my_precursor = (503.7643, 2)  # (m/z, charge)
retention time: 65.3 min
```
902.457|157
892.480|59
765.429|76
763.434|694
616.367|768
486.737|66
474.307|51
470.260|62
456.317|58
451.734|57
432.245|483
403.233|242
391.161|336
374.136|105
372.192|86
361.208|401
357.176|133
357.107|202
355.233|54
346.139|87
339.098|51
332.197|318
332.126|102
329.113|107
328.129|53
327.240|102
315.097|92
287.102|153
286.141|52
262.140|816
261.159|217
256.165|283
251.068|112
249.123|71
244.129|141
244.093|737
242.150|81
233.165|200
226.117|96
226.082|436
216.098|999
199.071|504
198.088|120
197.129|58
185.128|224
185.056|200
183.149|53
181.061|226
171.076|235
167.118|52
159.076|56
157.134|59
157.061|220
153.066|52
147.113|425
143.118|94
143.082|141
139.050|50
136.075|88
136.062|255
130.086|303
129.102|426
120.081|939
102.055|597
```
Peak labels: 147.11 y1 +K | 262.14 y2 +D | 361.21 y3 +V | 432.25 y4 +A | 616.37 y6 +LA | 763.43 y7 +F | 892.48 y8 +E | 244.09 b2 +NE | 391.16 b3 +F | 129.10 y1-H2O | 130.09 y1-NH3 | 244.13 y2-H2O | 226.08 b2-H2O | 374.14 b3-NH3 | 216.10 a2 | 143.08 internal-AA | 157.13 internal-LA-CO | 185.13 internal-LA | 233.17 internal-FL-CO | 242.15 internal-AAV | 256.17 internal-LAA | 261.16 internal-FL | 286.14 internal-AVD | 332.20 internal-FLA | 355.23 internal-LAAV | 357.18 internal-AAVD | 403.23 internal-FLAA | 102.06 imm E | 120.08 imm F
Peptide: NEFLAAVDK, probability 0.99
Modifications: none; Monoisotopic mass: 1005.5131 Da; Mass error: +0.9 ppm; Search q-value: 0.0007; Protein match: Uncharacterized protein (D9Q98_010584, A0A9D4TQP5); Position in protein: 166-174; Taxon: Chlorella vulgaris; Residues whose order the peaks leave open: L4-A5

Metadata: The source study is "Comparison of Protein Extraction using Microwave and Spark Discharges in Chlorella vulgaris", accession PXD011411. The biological source of the sample is Chlorella vulgaris. The sample: material: whole cells; treatment: spark discharge; extract: pellet; time: directly processed. The proteins were cleaved with trypsin. For these measurements the instrument was Q Exactive and fragmentation was done by HCD.